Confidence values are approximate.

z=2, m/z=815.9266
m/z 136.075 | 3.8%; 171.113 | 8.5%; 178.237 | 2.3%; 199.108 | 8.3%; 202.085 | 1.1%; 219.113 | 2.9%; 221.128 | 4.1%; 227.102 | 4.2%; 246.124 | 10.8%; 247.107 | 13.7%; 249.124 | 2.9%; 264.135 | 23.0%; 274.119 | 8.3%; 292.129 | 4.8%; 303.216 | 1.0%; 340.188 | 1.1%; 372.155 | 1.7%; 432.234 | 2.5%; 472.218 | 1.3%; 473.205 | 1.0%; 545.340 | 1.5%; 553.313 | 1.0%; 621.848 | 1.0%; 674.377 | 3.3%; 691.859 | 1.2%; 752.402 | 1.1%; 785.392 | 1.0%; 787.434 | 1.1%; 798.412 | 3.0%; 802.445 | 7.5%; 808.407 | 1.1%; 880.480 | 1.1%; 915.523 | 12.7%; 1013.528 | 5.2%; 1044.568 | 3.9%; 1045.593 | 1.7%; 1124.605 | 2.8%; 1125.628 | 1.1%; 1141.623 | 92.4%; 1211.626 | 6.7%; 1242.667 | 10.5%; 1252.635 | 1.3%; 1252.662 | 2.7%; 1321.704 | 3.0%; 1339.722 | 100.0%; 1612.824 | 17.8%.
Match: QYPTPELQEELRK [0.99]
PTMs: none
Formula: C72H115N19O24
Calculated monoisotopic mass: 1629.8362 Da
Matched intensity: 77%
Specificity: one end was not made by the enzyme
Residues whose order the peaks leave open: Q1-Y2, E10-L11, R12-K13
Peak assignments: 1339.722 is y11 | 1141.623 is y9 | 264.135 is a2 | 915.523 is y7 | 1242.667 is y10 | 171.113 is int(PT-CO) | 274.119 is b2-H2O | 199.108 is int(PT) | 802.445 is y6 | 292.129 is b2 | 227.102 is int(PE) | 1044.568 is y8 | 136.075 is imm Y | 674.377 is y5 | 1321.704 is y11-H2O | 1124.605 is y9-NH3 | 372.155 is b3-NH3 | 545.340 is y4 | 472.218 is b4-H2O | 340.188 is int(PEL) | 473.205 is b4-NH3 | 303.216 is y2

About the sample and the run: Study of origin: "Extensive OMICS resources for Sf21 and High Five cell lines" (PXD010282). Species listed for the study: Spodoptera frugiperda and Trichoplusia ni. Sample conditions: strain: High Five; material: cells; extract: tryptic peptides, high pH reversed-phase prefractionated; method: MaxQuant Andromeda peak list, HCD FTMS. The proteins were cleaved with trypsin. Processing: isotope clusters collapsed and converted to charge 1; other peaks left as measured.